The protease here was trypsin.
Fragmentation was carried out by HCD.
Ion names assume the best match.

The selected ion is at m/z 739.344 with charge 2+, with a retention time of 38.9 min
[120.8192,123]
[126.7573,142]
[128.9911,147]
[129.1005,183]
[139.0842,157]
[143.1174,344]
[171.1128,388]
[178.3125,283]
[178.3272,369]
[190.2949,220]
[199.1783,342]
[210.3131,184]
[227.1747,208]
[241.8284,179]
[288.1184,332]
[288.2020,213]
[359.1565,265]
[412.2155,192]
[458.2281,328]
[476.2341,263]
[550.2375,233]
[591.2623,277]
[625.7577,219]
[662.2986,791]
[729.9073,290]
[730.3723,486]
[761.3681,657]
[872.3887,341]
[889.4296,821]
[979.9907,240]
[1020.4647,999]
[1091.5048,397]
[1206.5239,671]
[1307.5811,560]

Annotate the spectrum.
  143.1174 a2
  171.1128 b2
  288.1184 internal ATD
  359.1565 internal ATDA
  458.2281 b5
  476.2341 y4
  591.2623 y5
  662.2986 y6
  761.3681 y7
  889.4296 y8
  1020.4647 y9
  1091.5048 y10
  1206.5239 y11
  1307.5811 y12

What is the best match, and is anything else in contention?
#1 VATDAMQVADAEEK [99%]

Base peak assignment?
At m/z 1020.4647: y9, corresponding to the last 9 residues (MQVADAEEK), charge 1+.